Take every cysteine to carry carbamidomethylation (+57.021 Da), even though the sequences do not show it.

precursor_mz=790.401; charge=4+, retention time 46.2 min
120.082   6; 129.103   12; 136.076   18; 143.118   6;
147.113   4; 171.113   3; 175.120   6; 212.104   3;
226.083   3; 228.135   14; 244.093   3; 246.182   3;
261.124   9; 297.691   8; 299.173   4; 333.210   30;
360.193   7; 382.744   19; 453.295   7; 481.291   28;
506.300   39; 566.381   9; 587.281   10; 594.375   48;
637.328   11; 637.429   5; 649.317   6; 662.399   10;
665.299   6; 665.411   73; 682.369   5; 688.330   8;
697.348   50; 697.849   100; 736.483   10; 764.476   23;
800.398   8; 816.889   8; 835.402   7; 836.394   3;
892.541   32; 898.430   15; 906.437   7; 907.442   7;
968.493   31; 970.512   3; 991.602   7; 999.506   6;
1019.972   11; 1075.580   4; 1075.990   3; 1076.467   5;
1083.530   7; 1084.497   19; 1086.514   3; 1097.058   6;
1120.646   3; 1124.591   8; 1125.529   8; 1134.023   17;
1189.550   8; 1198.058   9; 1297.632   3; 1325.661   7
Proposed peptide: RGGPIIAVQVENEYGSYNKDPAYMPYVK [0.99]
Explained intensity: 66%; Species: Homo sapiens; Precursor neutral mass: 3157.575 Da
Annotated peaks:
| m/z | ion |
|---|---|
| 665.411 | b7 |
| 594.375 | b6 |
| 506.300 | y4 |
| 892.541 | b9 |
| 968.493 | y8 |
| 333.210 | b7 2+ |
| 481.291 | b5 |
| 764.476 | b8 |
| 1084.497 | y18 2+ |
| 382.744 | b8 2+ |
| 136.076 | imm(Y) |
| 1134.023 | y19 2+ |
| 898.430 | y15 2+ |
| 228.135 | internal VQ |
| 129.103 | y1-H2O |
| 1019.972 | y17 2+ |
| 736.483 | a8 |
| 566.381 | a6 |
| 261.124 | internal PY |
| 1198.058 | y20 2+ |
| 1189.550 | y20-NH3 2+ |
| 816.889 | y14 2+ |
| 800.398 | y6 |
| 297.691 | b6 2+ |
| 1083.530 | y9 |
| 360.193 | internal PYV |
| 1325.661 | y11 |
| 453.295 | a5 |
| 991.602 | b10 |
| 143.118 | internal AV-CO |
| 682.369 | b13 2+ |
| 299.173 | internal AVQ |
| 147.113 | y1 |
| 1075.990 | y18-NH3 2+ |
| 226.083 | internal EN-H2O |
| 171.113 | internal AV |
| 1120.646 | b11 |
| 212.104 | internal GGP |
| 244.093 | internal EN |
| 246.182 | y2 |

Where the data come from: Source species: Homo sapiens. Proteins were proteolysed with trypsin. Fragmentation was done with HCD.